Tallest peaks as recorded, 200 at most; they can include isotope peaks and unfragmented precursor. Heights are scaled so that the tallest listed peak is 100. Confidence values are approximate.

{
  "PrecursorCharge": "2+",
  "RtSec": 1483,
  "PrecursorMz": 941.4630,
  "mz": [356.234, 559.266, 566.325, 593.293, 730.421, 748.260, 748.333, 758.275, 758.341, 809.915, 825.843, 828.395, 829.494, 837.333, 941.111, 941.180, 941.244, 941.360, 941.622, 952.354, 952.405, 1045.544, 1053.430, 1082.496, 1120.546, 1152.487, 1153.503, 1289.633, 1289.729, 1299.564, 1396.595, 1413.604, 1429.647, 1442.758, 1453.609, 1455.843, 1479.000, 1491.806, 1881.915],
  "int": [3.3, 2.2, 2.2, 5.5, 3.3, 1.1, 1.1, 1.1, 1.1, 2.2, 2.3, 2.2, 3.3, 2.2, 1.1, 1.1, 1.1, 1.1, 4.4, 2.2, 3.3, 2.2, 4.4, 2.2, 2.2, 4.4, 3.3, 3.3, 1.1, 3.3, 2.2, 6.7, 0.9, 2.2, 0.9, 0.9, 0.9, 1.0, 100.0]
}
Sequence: KGVAINFVTDEDVGMMR [90%]
Modifications: none
Molecular formula: C80H132N22O26S2
Error: -0.5 ppm
Matched intensity: 78%
Backbone bonds with an ion: 8 of 16
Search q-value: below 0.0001
Annotated peaks: b4 356.234; b6-NH3 566.325; y5 593.293; b7 730.421; b8 829.494; y8 952.405; b10 1045.544; y9 1053.430; y10 1152.487; b12 1289.633; y11 1299.564; y12-NH3 1396.595; y12 1413.604; precursor 1881.915

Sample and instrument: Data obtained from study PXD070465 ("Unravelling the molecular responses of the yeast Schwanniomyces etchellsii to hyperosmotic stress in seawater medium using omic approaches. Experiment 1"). Sample conditions: organism: Schwanniomyces etchellsii; strain: CECT 11406; material: yeast cells. The protease used was trypsin. Measured on TripleTOF 6600+.